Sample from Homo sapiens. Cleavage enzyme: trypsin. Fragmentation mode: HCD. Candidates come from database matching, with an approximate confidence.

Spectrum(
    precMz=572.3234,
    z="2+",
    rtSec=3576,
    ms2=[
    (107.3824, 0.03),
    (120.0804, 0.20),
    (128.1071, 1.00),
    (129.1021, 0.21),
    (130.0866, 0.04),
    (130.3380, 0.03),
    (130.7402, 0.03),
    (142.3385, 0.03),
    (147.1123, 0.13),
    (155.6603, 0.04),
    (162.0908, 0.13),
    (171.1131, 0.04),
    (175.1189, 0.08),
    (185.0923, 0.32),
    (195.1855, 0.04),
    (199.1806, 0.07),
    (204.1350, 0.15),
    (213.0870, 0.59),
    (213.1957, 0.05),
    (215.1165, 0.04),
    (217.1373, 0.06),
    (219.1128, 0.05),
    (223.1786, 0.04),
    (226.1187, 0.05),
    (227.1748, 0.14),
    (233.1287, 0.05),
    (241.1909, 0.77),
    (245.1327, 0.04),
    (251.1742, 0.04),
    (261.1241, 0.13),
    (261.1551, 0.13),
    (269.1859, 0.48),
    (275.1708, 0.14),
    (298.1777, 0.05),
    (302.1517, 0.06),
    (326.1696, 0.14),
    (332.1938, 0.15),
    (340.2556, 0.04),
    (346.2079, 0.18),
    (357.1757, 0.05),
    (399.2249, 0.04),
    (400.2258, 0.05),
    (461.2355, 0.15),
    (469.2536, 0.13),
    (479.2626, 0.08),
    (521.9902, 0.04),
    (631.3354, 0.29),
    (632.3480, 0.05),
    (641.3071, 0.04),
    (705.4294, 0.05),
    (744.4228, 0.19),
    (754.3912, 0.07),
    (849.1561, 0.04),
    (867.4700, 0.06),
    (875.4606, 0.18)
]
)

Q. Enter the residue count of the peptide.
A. Residue count: 11.

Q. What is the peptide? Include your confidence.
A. [+42.0106]-ILMLGLDAAGK - secure, 99%

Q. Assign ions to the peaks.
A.
128.1071,a(1)
129.1021,y(1)-H2O
130.0866,y(1)-NH3
147.1123,y(1)
171.1131,int(LG)
204.1350,y(2)
217.1373,int(LM-CO)
241.1909,a(2)
245.1327,int(LM)
251.1742,b(2)-H2O
269.1859,b(2)
275.1708,y(3)
302.1517,int(MLG)
346.2079,y(4)
357.1757,int(GLDA)
399.2249,int(LGLD)
400.2258,b(3)
461.2355,y(5)
631.3354,y(7)
744.4228,y(8)
875.4606,y(9)

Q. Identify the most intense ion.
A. For m/z 128.1071, the assignment is a(1): the first residue (I), charge 1+, minus CO.

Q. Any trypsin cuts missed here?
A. No, none.

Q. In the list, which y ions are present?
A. y1, y2, y3, y4, y5, y7, y8 and y9.